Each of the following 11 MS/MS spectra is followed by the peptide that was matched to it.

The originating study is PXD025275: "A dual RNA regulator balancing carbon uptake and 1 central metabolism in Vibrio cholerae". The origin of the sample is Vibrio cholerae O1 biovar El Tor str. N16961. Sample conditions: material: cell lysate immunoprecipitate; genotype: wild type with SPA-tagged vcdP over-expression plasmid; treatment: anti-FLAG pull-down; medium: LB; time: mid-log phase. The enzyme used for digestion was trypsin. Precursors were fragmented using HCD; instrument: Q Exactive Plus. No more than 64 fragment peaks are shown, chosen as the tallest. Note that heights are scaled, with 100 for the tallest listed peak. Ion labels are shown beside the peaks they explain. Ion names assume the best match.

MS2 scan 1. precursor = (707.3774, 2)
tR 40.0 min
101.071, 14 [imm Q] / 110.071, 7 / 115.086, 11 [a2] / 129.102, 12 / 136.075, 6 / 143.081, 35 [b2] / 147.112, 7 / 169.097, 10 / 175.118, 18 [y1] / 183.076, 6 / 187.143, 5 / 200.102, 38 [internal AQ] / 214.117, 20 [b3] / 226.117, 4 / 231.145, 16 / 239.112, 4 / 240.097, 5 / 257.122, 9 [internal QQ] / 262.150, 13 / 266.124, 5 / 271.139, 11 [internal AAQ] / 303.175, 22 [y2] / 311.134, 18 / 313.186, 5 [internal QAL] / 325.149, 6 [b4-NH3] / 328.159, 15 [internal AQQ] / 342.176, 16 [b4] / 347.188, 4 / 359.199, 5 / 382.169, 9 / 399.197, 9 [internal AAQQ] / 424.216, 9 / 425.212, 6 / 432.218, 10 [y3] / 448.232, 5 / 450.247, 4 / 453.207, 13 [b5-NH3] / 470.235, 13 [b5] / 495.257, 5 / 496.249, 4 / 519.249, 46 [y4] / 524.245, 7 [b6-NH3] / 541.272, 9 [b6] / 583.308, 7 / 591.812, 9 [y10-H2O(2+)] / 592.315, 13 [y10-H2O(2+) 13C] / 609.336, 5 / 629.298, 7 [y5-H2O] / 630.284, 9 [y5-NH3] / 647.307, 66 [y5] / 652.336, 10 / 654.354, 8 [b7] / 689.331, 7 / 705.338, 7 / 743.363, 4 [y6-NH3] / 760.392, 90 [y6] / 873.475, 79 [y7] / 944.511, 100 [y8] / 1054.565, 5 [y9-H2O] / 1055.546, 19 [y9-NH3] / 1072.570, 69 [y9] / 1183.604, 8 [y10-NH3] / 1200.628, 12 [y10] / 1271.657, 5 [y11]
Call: AAAQQALLQSEQR 0.99
Bond coverage: 11 of 12 | Neutral mass: 1412.740 Da

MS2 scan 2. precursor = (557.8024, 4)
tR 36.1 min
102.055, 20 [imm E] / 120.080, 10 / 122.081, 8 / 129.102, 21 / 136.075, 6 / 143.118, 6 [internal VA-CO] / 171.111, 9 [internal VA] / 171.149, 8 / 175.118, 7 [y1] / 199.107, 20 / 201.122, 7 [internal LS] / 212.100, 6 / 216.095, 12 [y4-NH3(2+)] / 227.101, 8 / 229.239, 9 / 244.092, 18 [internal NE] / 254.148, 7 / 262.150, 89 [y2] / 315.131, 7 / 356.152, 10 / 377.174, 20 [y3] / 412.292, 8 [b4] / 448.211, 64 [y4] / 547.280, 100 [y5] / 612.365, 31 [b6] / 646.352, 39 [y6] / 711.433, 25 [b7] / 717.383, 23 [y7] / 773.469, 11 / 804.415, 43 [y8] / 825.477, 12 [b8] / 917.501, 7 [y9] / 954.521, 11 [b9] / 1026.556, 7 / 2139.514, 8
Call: KAIVAEVNEAASGALSAVVADSR 0.99
Bond coverage: 14 of 22 | Neutral mass: 2227.180 Da

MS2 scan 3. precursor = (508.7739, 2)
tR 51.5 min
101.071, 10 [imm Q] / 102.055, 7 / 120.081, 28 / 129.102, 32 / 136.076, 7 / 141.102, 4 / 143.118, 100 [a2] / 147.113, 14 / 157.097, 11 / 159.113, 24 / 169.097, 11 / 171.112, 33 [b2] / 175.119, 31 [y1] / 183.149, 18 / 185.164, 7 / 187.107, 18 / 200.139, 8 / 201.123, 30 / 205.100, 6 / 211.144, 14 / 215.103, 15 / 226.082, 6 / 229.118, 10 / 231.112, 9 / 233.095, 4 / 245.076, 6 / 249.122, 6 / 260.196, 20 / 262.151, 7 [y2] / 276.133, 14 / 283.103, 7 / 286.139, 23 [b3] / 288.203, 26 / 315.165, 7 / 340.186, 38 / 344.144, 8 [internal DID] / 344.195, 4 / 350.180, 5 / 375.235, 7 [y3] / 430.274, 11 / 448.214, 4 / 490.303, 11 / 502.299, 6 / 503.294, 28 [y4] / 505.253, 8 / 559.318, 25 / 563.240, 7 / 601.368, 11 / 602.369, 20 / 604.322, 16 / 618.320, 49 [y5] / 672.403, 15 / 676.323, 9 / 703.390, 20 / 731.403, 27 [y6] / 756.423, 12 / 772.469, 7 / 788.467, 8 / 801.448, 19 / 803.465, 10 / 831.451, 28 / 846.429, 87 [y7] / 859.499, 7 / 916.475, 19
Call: GIDIDQLSR 0.99
Bond coverage: 7 of 8 | Neutral mass: 1015.533 Da

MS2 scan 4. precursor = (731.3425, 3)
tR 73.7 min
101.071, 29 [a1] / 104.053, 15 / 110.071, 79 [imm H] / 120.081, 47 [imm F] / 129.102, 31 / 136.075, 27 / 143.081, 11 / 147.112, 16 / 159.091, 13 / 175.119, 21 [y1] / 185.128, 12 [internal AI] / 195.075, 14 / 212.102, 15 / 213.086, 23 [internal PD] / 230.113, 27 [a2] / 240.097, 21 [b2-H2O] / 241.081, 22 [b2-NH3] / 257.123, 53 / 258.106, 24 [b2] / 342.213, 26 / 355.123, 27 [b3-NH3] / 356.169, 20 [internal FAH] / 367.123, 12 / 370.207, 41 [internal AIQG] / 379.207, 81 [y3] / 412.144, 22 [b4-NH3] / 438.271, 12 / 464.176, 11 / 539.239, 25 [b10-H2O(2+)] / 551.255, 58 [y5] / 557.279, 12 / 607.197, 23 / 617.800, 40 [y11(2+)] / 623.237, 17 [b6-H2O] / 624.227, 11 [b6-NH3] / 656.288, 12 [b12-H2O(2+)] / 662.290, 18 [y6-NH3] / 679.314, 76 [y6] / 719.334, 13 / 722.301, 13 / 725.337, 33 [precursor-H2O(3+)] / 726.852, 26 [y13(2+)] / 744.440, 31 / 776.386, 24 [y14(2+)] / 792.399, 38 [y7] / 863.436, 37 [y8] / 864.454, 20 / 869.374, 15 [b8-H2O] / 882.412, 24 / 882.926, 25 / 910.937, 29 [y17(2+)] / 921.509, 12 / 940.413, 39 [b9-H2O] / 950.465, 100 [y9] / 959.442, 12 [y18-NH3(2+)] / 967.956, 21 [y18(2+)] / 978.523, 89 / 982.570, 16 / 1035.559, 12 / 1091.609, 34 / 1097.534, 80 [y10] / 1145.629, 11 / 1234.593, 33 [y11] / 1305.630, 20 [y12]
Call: QENGPDVFAHFSAIQGDGFR 0.99
Bond coverage: 14 of 19 | Neutral mass: 2191.006 Da

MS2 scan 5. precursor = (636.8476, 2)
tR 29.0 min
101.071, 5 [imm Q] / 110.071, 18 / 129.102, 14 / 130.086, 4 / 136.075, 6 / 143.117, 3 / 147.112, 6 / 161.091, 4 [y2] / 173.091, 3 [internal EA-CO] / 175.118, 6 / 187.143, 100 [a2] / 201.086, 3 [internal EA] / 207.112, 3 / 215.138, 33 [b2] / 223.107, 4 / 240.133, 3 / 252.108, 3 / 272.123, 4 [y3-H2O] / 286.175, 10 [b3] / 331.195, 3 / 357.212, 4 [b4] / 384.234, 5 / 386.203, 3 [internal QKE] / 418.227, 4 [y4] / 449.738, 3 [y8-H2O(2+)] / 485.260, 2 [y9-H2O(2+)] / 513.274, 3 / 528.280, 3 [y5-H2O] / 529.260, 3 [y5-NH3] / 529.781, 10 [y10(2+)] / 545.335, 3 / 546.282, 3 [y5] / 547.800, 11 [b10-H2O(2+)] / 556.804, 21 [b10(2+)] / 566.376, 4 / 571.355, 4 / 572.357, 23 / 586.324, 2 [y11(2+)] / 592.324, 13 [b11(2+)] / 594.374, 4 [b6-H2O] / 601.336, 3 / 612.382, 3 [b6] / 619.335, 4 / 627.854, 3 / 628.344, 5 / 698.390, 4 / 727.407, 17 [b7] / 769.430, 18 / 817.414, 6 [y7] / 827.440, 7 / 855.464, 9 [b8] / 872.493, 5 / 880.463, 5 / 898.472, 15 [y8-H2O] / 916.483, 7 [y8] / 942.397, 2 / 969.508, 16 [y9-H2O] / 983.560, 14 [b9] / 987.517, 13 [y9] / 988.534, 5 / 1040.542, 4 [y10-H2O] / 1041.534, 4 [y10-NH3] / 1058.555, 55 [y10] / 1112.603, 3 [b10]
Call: TIAAVRDQKEAA 0.99
Bond coverage: 11 of 11 | Neutral mass: 1271.681 Da

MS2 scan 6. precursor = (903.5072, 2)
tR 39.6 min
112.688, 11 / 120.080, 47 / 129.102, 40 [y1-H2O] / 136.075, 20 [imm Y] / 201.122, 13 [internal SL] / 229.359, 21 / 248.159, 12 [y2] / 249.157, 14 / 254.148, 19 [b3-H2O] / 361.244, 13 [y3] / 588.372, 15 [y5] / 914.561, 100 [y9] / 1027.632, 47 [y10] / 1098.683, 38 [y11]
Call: ASLYGSEAIGGVINIITK 0.90
Bond coverage: 6 of 17 | Neutral mass: 1805.000 Da

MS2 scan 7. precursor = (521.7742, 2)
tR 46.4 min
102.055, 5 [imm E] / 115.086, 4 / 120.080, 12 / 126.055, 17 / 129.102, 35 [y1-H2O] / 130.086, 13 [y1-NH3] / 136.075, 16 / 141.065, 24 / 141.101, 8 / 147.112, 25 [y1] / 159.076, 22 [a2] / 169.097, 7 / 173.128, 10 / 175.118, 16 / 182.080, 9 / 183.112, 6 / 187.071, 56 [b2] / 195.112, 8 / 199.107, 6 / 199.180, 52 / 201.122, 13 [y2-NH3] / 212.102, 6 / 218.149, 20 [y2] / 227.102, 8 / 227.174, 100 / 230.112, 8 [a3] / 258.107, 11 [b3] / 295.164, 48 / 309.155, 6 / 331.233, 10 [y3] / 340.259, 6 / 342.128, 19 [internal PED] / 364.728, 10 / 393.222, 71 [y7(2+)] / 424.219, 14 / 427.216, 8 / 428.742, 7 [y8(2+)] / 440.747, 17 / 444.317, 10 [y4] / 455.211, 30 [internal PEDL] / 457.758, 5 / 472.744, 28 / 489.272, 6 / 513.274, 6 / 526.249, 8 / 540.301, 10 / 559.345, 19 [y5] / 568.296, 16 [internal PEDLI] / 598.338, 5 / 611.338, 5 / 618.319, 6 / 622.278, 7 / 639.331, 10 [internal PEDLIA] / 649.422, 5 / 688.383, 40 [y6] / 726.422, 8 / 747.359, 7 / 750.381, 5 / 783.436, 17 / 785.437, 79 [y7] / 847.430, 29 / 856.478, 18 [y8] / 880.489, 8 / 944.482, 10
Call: ADAPEDLIAK 0.99
Bond coverage: 8 of 9 | Neutral mass: 1041.534 Da

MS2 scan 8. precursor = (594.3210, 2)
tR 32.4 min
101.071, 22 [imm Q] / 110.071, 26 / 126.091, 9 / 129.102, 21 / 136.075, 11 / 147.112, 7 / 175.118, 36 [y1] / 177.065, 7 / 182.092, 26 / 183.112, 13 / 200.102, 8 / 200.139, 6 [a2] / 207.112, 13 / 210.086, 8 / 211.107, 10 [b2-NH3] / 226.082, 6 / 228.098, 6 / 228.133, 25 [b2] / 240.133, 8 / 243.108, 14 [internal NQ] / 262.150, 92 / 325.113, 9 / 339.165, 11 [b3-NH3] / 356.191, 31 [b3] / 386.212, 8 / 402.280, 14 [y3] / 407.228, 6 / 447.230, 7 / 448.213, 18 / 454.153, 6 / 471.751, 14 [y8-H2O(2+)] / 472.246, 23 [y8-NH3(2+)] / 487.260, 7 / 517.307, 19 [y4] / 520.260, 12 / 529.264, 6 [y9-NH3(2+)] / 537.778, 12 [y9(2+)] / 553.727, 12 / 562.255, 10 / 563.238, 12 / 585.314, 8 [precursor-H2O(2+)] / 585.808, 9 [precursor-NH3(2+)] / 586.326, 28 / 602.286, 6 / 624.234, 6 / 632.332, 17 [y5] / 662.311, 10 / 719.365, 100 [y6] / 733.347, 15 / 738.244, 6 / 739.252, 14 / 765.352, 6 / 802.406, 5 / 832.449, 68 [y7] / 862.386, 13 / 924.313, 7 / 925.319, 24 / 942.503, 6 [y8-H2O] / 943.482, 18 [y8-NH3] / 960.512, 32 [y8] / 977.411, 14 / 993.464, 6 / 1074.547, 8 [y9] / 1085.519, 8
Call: LNQLSDDVKR 0.99
Bond coverage: 8 of 9 | Neutral mass: 1186.627 Da

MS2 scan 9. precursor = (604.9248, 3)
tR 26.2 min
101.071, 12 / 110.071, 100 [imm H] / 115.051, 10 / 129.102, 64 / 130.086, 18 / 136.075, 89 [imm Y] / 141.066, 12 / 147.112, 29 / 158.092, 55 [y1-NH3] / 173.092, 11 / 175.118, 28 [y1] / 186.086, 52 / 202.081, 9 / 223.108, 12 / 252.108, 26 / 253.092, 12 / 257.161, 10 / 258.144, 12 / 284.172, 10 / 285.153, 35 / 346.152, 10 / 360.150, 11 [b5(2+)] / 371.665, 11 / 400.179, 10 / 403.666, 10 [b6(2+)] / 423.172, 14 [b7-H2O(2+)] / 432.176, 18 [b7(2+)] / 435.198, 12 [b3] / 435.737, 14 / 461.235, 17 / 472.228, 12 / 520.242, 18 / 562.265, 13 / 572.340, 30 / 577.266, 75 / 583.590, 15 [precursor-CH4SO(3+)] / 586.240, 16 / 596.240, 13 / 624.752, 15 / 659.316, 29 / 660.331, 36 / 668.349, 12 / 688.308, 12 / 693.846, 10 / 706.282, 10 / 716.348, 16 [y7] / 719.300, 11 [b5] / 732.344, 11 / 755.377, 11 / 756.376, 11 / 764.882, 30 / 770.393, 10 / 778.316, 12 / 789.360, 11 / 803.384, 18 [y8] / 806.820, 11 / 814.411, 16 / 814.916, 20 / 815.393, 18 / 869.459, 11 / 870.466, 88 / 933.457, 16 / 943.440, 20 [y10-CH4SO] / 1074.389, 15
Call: YRDM[Oxidation]HSGM[Oxidation]SGPNAAMR 0.90
Bond coverage: 7 of 15 | Neutral mass: 1811.753 Da

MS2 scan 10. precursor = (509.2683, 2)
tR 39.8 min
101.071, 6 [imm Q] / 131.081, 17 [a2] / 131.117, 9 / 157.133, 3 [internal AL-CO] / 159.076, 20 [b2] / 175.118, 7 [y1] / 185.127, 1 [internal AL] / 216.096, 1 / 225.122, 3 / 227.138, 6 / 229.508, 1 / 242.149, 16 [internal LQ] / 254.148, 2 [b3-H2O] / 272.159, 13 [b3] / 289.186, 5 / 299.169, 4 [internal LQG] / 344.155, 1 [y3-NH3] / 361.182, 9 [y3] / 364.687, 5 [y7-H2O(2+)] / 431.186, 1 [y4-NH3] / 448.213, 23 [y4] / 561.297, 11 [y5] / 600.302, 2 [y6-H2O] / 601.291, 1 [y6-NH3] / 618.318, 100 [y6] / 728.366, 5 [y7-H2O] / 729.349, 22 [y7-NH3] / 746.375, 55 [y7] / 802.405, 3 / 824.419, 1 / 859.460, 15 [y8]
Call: SALQGLSGER 0.99
Bond coverage: 7 of 9 | Neutral mass: 1016.522 Da

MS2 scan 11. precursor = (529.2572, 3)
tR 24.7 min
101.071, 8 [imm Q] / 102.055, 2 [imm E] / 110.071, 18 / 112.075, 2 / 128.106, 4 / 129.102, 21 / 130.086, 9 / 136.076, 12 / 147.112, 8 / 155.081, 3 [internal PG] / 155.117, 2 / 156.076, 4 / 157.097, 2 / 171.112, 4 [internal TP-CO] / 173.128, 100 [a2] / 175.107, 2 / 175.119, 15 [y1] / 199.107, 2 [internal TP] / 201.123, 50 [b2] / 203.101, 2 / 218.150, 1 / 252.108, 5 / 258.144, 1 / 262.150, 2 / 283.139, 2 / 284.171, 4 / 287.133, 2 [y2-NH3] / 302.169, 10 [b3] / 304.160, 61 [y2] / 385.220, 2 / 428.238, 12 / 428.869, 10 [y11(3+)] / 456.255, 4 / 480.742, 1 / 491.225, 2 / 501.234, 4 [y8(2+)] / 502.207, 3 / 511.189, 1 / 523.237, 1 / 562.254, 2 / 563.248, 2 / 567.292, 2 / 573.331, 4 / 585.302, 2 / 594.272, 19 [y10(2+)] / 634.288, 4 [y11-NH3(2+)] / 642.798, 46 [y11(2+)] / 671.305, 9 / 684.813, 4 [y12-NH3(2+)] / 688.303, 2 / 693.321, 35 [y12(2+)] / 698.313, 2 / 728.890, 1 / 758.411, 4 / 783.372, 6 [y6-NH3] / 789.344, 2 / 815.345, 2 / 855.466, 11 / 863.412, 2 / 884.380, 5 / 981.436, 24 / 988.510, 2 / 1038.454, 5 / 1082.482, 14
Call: TVTPGENSPQRDER 0.90
Bond coverage: 6 of 13 | Neutral mass: 1584.750 Da